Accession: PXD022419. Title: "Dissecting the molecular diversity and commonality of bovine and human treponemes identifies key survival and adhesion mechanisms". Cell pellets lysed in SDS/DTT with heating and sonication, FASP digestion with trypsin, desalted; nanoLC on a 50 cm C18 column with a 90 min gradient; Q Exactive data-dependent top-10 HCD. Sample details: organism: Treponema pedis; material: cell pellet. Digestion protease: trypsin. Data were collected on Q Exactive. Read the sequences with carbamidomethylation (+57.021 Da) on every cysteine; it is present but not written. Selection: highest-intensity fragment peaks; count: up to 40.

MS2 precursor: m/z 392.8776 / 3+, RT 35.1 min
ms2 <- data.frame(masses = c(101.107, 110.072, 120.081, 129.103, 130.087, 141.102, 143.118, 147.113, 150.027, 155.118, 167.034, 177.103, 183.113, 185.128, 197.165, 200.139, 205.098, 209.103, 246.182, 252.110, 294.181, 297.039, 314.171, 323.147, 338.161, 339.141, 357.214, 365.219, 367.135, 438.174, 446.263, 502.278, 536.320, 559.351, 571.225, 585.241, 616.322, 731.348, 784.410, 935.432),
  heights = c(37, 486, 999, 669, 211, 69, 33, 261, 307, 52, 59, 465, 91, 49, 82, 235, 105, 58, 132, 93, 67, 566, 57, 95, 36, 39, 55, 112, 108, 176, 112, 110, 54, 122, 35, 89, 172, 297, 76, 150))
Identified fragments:
mz,ion
147.113,y1 +K
294.181,y2 +F
365.219,y3 +A
183.113,y3++
502.278,y4 +H
616.322,y6 +GG
731.348,y7 +D
935.432,y9 +GF
129.103,y1-H2O
130.087,y1-NH3
141.102,b3-H2O++
101.107,a1
177.103,internal-GF-CO
205.098,internal-GF
209.103,internal-HA
252.110,internal-GGH
323.147,internal-GGHA
367.135,internal-DGGH
110.072,Imm-H
120.081,Imm-F
What it could be: {"KLGFDGGHAFK": 0.99}
Molecular formula: C55H81N15O14
Calculated monoisotopic mass: 1175.6087 Da
Error: +1.9 ppm
Explained intensity: 66%
Cleavages seen: 7 of 10